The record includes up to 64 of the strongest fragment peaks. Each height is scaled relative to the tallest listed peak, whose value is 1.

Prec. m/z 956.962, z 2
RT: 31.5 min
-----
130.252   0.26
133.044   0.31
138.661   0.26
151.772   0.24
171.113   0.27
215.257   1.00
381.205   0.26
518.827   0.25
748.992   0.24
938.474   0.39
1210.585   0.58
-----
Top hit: AVLC[Carbamidomethyl]ASTGNTSASAAAYAAR - 0.60
Neutral mass: 1911.909 Da
Fragment annotation: 938.474 y10+, 1210.585 y13+ +GNT, 171.113 b2+ +AV, 133.044 imm(C(cam))

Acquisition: The sample derives from Mycobacterium tuberculosis. Cells grown statically in Middlebrook 7H9 with OADC, bead-beating lysis, SDS/DTT, 1D SDS-PAGE, in-gel trypsin digestion (fractionated or total load), C18 cleanup; nano-LC C18 with Q Exactive HF, data-dependent top-25 HCD. Recorded for this sample: material: cells; medium: Middlebrook 7H9 with OADC; extract: whole-cell lysate, in-gel trypsin digest. The digest was prepared with trypsin.